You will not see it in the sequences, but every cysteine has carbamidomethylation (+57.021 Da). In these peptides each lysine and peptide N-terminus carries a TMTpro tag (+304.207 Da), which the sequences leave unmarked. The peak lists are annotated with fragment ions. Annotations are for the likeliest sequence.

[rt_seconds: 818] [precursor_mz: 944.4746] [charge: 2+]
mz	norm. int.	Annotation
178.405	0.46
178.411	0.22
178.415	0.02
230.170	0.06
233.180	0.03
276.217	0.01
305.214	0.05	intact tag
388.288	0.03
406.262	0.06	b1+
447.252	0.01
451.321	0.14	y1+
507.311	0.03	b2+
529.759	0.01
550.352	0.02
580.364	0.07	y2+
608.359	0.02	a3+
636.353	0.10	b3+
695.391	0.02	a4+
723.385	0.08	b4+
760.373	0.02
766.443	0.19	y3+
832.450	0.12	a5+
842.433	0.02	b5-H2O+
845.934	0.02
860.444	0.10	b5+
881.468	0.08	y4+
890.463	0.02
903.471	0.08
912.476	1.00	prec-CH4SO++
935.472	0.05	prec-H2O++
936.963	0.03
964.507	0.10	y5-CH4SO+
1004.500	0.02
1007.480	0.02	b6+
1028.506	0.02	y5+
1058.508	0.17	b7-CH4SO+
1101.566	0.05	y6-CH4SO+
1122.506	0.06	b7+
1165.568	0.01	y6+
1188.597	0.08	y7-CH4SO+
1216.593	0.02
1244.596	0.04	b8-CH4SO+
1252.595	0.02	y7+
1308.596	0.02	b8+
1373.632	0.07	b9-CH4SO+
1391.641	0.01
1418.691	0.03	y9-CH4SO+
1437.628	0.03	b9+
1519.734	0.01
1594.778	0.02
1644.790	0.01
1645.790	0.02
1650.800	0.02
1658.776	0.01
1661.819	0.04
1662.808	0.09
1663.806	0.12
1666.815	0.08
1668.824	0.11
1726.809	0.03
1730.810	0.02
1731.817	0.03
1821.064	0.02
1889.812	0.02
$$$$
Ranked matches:
1. TTESHM[+15.9949]DWEK (confidence 99%)
Explained intensity: 61%
Backbone bonds with an ion: 9 of 9
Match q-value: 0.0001
Organism: Homo sapiens
Observed mass: 1886.935 Da
Order taken from the database: none

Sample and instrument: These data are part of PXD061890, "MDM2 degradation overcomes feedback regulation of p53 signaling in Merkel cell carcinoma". The origin of the sample is Homo sapiens. Digestion: trypsin. Instrument: Orbitrap Fusion Lumos; fragmentation: HCD.